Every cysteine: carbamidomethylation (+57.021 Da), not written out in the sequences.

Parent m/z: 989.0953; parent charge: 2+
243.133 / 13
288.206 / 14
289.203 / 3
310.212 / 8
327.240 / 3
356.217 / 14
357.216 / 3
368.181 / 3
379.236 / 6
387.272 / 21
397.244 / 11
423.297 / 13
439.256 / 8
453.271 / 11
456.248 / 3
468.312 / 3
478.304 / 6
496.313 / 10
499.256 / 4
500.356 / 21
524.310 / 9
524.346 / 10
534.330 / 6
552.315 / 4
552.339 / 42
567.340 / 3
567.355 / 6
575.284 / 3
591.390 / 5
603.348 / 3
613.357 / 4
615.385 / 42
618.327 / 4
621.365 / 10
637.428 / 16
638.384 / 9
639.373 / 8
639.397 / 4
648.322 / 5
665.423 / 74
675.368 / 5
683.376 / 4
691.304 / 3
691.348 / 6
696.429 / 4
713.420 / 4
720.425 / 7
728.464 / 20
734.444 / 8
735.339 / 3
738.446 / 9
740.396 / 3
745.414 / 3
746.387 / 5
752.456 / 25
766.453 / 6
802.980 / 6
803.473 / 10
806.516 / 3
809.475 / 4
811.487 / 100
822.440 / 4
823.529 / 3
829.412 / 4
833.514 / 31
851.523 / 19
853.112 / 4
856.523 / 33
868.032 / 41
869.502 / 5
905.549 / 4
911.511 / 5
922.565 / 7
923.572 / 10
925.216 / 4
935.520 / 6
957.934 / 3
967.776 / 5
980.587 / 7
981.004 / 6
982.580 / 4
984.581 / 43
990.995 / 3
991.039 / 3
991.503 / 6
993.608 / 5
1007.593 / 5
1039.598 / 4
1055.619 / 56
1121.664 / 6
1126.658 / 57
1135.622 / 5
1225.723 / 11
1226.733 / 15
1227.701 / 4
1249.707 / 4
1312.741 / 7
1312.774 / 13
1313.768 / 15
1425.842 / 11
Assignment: IELPVLSVAAQQIDIVLR
ID confidence: 99%
Mods: none
Monoisotopic mass: 1976.1670 Da
Precursor mass error: +4.6 ppm
Intensity explained: 75%
Cleavages seen: 15 of 17
Order not shown by the fragments: I1-E2, L17-R18
Fragment matches: 243.13 -> b2, 288.21 -> y2, 310.21 -> int(LPV), 356.22 -> b3, 387.27 -> y3, 397.24 -> int(PVLS), 423.30 -> int(LPVL), 439.26 -> int(ELPV), 453.27 -> b4, 496.31 -> int(PVLSV), 500.36 -> y4, 524.35 -> a5, 534.33 -> b5-H2O, 552.34 -> b5, 615.39 -> y5, 637.43 -> a6, 665.42 -> b6, 713.42 -> y13++, 728.46 -> y6, 734.44 -> b7-H2O, 752.46 -> b7, 802.98 -> y15-NH3++, 811.49 -> y15++, 823.53 -> a8, 833.51 -> b8-H2O, 851.52 -> b8, 856.52 -> y7, 868.03 -> y16++, 922.57 -> b9, 980.59 -> precursor-NH3++, 984.58 -> y8, 993.61 -> b10, 1055.62 -> y9, 1121.66 -> b11, 1126.66 -> y10, 1225.72 -> y11, 1226.73 -> y11 13C, 1249.71 -> b12, 1312.77 -> y12, 1313.77 -> y12 13C, 1425.84 -> y13

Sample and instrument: The sample was prepared from Adineta vaga. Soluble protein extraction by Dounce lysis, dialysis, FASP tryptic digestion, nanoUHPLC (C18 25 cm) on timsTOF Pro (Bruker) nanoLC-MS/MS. The proteins had been digested by trypsin. Instrument = timsTOF Pro.